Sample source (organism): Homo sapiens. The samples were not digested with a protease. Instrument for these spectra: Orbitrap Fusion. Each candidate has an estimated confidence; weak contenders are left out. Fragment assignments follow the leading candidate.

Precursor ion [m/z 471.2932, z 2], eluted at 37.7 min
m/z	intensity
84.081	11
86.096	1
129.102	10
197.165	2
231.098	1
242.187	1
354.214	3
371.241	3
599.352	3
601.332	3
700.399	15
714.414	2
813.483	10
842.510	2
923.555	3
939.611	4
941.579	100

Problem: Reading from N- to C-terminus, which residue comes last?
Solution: Valine, symbol V.

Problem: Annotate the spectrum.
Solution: precursor (941.58) | y6 (700.40) | immonium K-NH3 (84.08) | y7 (813.48) | y3-NH3 (354.21) | y3 (371.24) | y5 (599.35) | immonium L/I (86.10) | b2 (242.19)

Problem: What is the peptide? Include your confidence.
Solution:
1. KLTEVPRV [99%]

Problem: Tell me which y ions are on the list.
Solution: y3, y5, y6 and y7.

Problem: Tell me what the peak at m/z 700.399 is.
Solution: The annotation at m/z 700.399 is y6, which stands for the last 6 residues (TEVPRV), charge 1+.

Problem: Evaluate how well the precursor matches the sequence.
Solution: The error is +1.4 ppm, given a calculated m/z of 471.2926.

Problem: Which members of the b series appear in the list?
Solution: b2.